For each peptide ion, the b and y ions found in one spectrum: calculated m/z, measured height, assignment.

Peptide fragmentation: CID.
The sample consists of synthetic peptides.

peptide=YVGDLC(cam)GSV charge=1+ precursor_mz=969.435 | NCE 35
852.356 100 b8; 806.371 16 y8; 765.324 40 b7; 708.302 82 b6; 707.303 69 y7
650.281 6 y6; 548.271 39 b5; 535.254 36 y5; 435.187 15 b4; 422.170 40 y4
320.160 1 b3

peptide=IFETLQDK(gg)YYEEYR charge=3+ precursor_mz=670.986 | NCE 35
1252.621 2 b9; 1089.557 2 b8; 949.434 12 y13²⁺; 922.394 6 y6; 875.900 100 y12²⁺
847.420 2 b7; 837.388 2 b12²⁺; 811.378 25 y11²⁺; 772.867 2 b11²⁺; 760.854 12 y10²⁺
759.331 17 y5; 732.393 4 b6; 708.346 2 b10²⁺; 704.312 5 y9²⁺; 640.283 7 y8²⁺
626.814 4 b9²⁺; 604.334 5 b5; 596.267 13 y4; 582.770 7 y7²⁺; 545.282 3 b8²⁺
491.250 3 b4; 467.225 5 y3; 461.701 2 y6²⁺; 390.202 3 b3; 380.169 2 y5²⁺
338.182 4 y2; 261.160 9 b2

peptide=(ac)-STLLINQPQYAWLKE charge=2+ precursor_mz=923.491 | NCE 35
1570.826 29 b13; 1502.800 6 y12; 1457.742 27 b12; 1389.716 15 y11; 1276.632 37 y10
1271.663 42 b11; 1200.626 31 b10; 1162.589 22 y9; 1037.563 20 b9; 1034.531 100 y8
937.478 2 y7; 909.504 4 b8; 858.970 17 y14²⁺; 849.964 27 b14²⁺; 812.451 59 b7
809.419 24 y6; 808.446 8 y13²⁺; 751.904 8 y12²⁺; 695.362 9 y11²⁺; 684.393 7 b6
646.356 40 y5; 638.820 3 y10²⁺; 581.798 2 y9²⁺; 575.319 41 y4; 570.350 34 b5
517.769 1 y8²⁺; 469.243 4 y7²⁺; 457.266 60 b4; 389.239 25 y3; 344.182 28 b3
276.155 9 y2

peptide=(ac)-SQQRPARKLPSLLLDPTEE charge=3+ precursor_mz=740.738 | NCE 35
1037.076 9 b18²⁺; 972.555 8 b17²⁺; 922.031 2 b16²⁺; 873.505 100 b15²⁺; 816.399 20 y7
759.449 5 b13²⁺; 710.358 1 b6; 703.314 4 y6; 677.877 1 y12²⁺; 590.230 4 y5
554.323 2 b9²⁺; 475.203 17 y4; 378.151 1 y3; 277.103 1 y2

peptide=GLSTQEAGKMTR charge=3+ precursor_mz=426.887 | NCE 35
611.316 1 y11²⁺; 554.774 100 y10²⁺; 511.258 10 y9²⁺; 502.247 1 b10²⁺; 460.735 5 y8²⁺
407.207 3 y3; 396.705 3 y7²⁺; 332.184 4 y6²⁺; 296.665 1 y5²⁺; 258.145 2 b3
171.113 11 b2

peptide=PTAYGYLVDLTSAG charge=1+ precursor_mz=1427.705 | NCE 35
1352.673 100 b13; 1281.636 44 b12; 1229.605 4 y12; 1194.604 65 b11; 1158.568 13 y11
1093.556 84 b10; 995.504 6 y10; 980.472 86 b9; 938.483 1 y9; 865.445 61 b8
775.420 5 y8; 766.377 32 b7; 653.293 15 b6; 490.230 1 b5; 433.208 4 b4